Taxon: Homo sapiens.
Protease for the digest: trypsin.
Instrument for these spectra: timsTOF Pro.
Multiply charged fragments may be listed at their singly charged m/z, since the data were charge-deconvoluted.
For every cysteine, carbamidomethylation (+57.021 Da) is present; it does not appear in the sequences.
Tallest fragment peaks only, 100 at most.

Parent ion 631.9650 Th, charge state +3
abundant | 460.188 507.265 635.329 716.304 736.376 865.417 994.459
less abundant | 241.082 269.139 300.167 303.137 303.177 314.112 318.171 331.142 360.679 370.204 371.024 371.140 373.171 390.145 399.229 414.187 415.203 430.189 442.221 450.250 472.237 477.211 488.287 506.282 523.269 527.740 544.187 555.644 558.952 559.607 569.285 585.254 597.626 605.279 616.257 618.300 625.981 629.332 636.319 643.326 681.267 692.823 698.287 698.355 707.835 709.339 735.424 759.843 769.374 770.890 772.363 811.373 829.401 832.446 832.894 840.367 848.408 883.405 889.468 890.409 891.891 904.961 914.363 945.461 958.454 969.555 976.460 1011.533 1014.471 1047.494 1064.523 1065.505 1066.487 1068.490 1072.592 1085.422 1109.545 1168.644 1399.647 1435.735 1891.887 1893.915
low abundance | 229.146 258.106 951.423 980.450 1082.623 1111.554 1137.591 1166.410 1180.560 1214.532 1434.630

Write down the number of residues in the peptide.
Peptide length = 16 residues.

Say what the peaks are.
  303.18 y(2) +QR
  450.25 y(3) +F
  507.27 y(4) +G
  635.33 y(5) +Q
  318.17 y(5)^2+
  736.38 y(6) +T
  865.42 y(7) +E
  994.46 y(8) +E
  1065.51 y(9) +A
  258.11 b(2) +EQ
  460.19 b(4) +MA
  716.30 b(6) +QQ
  829.40 b(7) +L
  618.30 y(5)-NH3
  976.46 y(8)-H2O
  1047.49 y(9)-H2O
  709.34 y(12)-NH3^2+
  241.08 b(2)-NH3
  371.14 b(3)-H2O
  698.29 b(6)-H2O
  811.37 b(7)-H2O
  883.41 b(8)-NH3
  331.14 internal-QMA

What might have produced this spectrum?
EQMAQQLAEETQGFQR (confident)

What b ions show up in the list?
b2, b4, b6 and b7.

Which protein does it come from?
Plectin (PLEC, Q15149), residues 2488 to 2503.

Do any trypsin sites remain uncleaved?
None present.